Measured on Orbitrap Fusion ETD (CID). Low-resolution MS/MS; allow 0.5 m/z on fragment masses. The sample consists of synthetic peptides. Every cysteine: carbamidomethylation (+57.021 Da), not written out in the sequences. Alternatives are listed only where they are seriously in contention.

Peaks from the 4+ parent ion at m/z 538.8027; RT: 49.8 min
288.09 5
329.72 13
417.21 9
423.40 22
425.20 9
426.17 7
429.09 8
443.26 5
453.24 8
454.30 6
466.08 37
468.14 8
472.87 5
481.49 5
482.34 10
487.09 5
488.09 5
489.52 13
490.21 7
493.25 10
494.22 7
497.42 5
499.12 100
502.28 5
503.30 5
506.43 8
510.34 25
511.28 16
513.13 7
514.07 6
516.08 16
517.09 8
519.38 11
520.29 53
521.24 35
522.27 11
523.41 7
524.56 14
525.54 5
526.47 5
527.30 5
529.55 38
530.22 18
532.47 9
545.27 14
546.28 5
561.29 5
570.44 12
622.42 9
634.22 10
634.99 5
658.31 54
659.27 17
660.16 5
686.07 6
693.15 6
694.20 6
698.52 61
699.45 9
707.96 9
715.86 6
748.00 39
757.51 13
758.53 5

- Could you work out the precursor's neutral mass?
  Take the m/z, subtract 1.00728, multiply what remains by 4, and you get 2151.182 Da.

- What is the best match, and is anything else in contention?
  HVEPDHVLIVQQVLQELR (prob. 0.99)

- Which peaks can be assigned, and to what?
  - 499.12: b13 3+
- 698.52: b12 2+
- 658.31: y5
- 748.00: b13 2+
- 466.08: b12 3+
- 423.40: b11 3+
- 659.27: y5 M+1
- 545.27: y4
- 757.51: y6
- 329.72: y5 2+
- 570.44: b10 2+
- 634.22: b11 2+
- 417.21: y3
- 546.28: y4 M+1
- 288.09: y2
- 758.53: y6 M+1